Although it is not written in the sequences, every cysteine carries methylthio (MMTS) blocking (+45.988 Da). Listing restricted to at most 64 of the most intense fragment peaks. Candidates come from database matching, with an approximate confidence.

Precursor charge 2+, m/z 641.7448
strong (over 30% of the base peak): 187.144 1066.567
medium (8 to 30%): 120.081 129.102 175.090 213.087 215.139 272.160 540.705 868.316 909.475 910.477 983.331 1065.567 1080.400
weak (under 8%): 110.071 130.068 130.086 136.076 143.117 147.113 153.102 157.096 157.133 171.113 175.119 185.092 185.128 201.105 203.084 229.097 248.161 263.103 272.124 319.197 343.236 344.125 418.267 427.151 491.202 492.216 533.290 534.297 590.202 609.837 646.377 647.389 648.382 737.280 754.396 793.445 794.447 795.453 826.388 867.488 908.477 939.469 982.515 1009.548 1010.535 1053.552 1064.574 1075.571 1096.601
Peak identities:
y1 +K	147.113
y3 +CM	427.151
y5 +FY	737.280
y6 +M	868.316
y8 +PD	1080.400
y8^2	540.705
b2 +MA	203.084
y1-18	129.102
y1-17	130.086
a2	175.090
internal-PDM	344.125
imm. F	120.081
imm. Y	136.076
Potential peptides:
  MAPDMFYCMK (99%)
Molecular formula: C55H83N11O14S5 | Monoisotopic mass: 1281.4725 Da | Precursor error: +2.0 ppm | Share of listed intensity explained: 21% | Backbone bonds with an ion: 5 of 9

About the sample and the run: Derived from Rattus norvegicus. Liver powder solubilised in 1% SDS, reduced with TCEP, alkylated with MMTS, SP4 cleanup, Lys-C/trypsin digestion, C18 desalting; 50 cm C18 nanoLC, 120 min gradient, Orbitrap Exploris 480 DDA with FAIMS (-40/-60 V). The sample: strain: BXH6 recombinant inbred; material: liver; genotype: wild type. The protease used was trypsin. Setup: Orbitrap Exploris 480, HCD.